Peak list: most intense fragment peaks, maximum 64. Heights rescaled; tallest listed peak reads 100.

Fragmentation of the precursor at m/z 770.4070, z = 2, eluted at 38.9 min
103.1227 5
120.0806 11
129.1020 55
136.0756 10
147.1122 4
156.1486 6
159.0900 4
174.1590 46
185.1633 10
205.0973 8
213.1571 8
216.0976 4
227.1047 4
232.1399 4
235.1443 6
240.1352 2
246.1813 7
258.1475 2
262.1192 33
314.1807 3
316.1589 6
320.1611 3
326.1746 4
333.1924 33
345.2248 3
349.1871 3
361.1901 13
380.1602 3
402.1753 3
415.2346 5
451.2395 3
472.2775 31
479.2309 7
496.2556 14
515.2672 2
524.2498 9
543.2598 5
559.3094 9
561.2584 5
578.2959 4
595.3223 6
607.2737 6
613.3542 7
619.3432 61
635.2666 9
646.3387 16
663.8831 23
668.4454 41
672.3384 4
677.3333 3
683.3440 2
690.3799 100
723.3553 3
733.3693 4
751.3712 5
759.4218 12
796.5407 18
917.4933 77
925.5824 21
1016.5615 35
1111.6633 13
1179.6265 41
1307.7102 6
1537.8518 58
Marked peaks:
y1: 147.1122
y2: 246.1813
y4: 472.2775
y5: 559.3094
y6: 646.3387
y7: 759.4218
y9: 917.4933
y10: 1016.5615
y11: 1179.6265
b2: 205.0973
b3: 262.1192
b4: 361.1901
b5: 524.2498
y1-H2O: 129.1020
a4: 333.1924
a5: 496.2556
VGT-H2O internal: 240.1352
VGT internal: 258.1475
GVY internal: 320.1611
immonium F: 120.0806
immonium Y: 136.0756
Shortlist:
- FGGVYVGTLSSPEVK: high, 99%
Modifications: none | Formula: C71H110N16O22 | Error: +0.9 ppm | Matched intensity: 44% | Cleavages seen: 11 of 14 | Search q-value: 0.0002 | Order not shown by the fragments: F1-G2, G7-T8, P12-E13

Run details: Proteins were proteolysed with trypsin.